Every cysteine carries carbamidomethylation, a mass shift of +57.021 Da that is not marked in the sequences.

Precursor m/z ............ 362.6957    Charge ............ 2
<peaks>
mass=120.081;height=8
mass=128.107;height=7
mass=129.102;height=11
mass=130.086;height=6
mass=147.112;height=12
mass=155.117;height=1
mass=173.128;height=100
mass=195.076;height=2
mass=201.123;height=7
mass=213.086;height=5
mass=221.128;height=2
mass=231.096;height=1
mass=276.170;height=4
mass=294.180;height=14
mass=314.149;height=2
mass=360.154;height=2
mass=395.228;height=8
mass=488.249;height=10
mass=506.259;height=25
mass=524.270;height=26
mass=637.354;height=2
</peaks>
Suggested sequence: SIETFK
Confidence: 99%
Modified residues: none
Elemental formula: C33H53N7O11
Theoretical neutral mass: 723.3803 Da
Bonds covered: 5 of 5
Order not fixed by the main ion series: none
Assignments: [(147.112, "y1 +K"), (294.180, "y2 +F"), (395.228, "y3 +T"), (524.270, "y4 +E"), (637.354, "y5 +I"), (201.123, "b2 +SI"), (129.102, "y1-H2O"), (130.086, "y1-NH3"), (276.170, "y2-H2O"), (506.259, "y4-H2O"), (173.128, "a2"), (213.086, "int ET-H2O"), (231.096, "int ET"), (120.081, "Imm-F")]

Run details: Sampled organism(s): Homo sapiens. The protease here was trypsin. Fragmentation used: HCD.